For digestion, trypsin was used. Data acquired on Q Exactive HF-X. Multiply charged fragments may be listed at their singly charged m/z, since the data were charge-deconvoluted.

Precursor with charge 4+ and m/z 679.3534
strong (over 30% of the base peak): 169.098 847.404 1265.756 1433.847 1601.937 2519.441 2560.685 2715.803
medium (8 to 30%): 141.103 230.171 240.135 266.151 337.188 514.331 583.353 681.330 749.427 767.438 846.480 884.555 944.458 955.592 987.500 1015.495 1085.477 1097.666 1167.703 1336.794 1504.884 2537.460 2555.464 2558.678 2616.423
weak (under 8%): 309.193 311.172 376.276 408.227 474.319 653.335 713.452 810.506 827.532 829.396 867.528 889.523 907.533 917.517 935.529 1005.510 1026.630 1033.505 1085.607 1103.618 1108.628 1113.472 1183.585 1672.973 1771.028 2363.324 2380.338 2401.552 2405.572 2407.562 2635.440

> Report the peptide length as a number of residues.
22 amino acid residues.

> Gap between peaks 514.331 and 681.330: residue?
Peak-to-peak difference 166.999; matches serine (S) with phosphorylation, residue mass 166.998.

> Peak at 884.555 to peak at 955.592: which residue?
Spacing 71.037 -> alanine (A), residue mass 71.037.

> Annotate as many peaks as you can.
141.103 (internal PA-CO), 169.098 (internal PA), 230.171 (whole tag), 240.135 (internal APA), 266.151 (internal PAP), 311.172 (internal APAA), 337.188 (internal PAPA), 376.276 (y1), 408.227 (internal PAPAA), 514.331 (b2), 583.353 (b3-H3PO4), 653.335 (a3), 681.330 (b3), 713.452 (y4-NH3), 810.506 (y5-NH3), 827.532 (y5), 847.404 (b5-H3PO4), 867.528 (y6-NH3), 884.555 (y6), 955.592 (y7), 1015.495 (b7-H3PO4), 1026.630 (y8), 1085.477 (a7), 1097.666 (y9), 1113.472 (b7), 1183.585 (b9-H3PO4), 1265.756 (y11), 1336.794 (y12), 1433.847 (y13), 1504.884 (y14), 1601.937 (y15), 1672.973 (y16)

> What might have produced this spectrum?
(tmt)-QRS(ph)PS(ph)PAPAPAPAAAAGPPTRK(tmt)
ID confidence: 0.99

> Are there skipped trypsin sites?
2 in total, after R2 and R21.

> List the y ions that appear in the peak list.
y1, y5, y6, y7, y8, y9, y11, y12, y13, y14, y15 and y16.

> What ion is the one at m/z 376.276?
Peak at m/z 376.276, assigned y1: the last residue (K), charge 1+.